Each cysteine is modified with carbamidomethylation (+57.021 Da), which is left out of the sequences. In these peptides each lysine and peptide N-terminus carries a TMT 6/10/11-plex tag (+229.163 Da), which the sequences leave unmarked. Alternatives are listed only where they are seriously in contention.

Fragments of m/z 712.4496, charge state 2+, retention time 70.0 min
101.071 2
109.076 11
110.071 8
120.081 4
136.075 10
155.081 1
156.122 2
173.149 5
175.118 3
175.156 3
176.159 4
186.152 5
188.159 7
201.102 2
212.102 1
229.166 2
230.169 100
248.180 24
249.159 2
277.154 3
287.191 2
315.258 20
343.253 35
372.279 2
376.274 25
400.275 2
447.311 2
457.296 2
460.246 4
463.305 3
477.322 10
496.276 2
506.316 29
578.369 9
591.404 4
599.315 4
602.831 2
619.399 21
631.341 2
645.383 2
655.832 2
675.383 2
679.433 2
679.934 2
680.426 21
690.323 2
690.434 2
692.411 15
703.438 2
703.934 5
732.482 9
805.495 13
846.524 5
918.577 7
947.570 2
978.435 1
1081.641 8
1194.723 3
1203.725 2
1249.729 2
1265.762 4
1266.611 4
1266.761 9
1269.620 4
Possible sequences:
#1 LYLLNTTK	99%
Mods: only the fixed ones
Formula: C61[13C]8H116N12[15N]2O17
Calculated monoisotopic mass: 1422.8852 Da
Intensity explained: 66%
Taxon: Mus musculus
Observed mass: 1422.885 Da
Peaks accounted for:
Y immonium	136.075
whole tag	230.169
internal-YL-CO	249.159
internal-YL	277.154
a1	315.258
b1	343.253
y1	376.274
y2	477.322
b2	506.316
y3	578.369
a3	591.404
b3	619.399
y4-NH3	675.383
y4	692.411
prec-H2O^2	703.438
prec-NH3^2	703.934
b4	732.482
y5	805.495
b5	846.524
y6	918.577
b6	947.570
y7	1081.641

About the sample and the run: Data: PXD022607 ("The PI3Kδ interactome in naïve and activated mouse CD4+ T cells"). The sample material stems from Mus musculus. Sample conditions: material: CD4+ T cell blasts; extract: streptavidin affinity purification; mixed: p110δ-AviTag vs control pull-down, unstimulated vs TCR-stimulated. Cleavage enzyme: trypsin. The instrument in this experiment was Q Exactive Plus; ions were fragmented by HCD.